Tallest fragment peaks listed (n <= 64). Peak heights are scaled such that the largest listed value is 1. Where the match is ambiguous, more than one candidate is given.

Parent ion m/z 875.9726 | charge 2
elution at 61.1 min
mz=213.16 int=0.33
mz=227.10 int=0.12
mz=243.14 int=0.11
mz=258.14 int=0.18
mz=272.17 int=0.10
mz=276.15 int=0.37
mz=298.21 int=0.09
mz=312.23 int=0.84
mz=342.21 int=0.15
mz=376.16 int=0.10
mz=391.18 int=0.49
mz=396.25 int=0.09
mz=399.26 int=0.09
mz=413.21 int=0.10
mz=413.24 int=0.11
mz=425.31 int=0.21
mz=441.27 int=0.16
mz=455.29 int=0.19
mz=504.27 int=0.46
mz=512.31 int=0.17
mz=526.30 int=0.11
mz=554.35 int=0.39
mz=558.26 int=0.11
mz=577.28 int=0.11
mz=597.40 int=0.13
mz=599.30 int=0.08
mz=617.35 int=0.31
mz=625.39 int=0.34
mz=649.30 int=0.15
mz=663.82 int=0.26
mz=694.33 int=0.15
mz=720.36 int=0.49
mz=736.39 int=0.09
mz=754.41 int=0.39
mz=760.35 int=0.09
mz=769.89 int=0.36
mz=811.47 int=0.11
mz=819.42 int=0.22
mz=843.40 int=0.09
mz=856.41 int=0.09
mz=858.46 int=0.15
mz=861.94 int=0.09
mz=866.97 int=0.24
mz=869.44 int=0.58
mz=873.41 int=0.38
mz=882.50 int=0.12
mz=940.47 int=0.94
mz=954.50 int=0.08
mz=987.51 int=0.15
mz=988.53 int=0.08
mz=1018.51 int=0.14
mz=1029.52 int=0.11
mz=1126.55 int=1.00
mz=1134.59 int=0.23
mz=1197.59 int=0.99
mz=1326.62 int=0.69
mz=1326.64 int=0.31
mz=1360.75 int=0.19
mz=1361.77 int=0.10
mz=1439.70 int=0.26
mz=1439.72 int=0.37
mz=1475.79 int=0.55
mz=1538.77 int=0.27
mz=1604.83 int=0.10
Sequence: LVVLEAWADHLIDEK
Probability: 99%
Alternative assignments: none
Mods: none
Molecular formula: C81H127N19O24
Theoretical neutral mass: 1749.9301 Da
Error: +0.3 ppm
Backbone bonds with an ion: 14 of 14
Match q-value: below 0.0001
Precursor neutral mass: 1749.931 Da
Order not shown by the fragments: none
Annotation: 213.16 b2; 243.14 internal-LE; 258.14 y2-H2O; 276.15 y2; 312.23 b3; 391.18 y3; 425.31 b4; 441.27 internal-VVLE; 504.27 y4; 554.35 b5; 597.40 a6; 599.30 y10++; 617.35 y5; 625.39 b6; 663.82 y11++; 720.36 y12++; 736.39 y6-H2O; 754.41 y6; 769.89 y13++; 811.47 b7; 819.42 y14++; 866.97 precursor-H2O++; 869.44 y7; 882.50 b8; 940.47 y8; 1126.55 y9; 1134.59 b10; 1197.59 y10; 1326.62 y11; 1360.75 b12; 1439.72 y12; 1475.79 b13; 1538.77 y13; 1604.83 b14

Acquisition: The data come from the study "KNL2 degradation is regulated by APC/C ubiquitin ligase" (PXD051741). The sample under study is from Arabidopsis thaliana. Sample details: extract: IgG bead affinity purification, in-gel tryptic digest. The enzyme used for digestion was trypsin. Data were collected on maXis.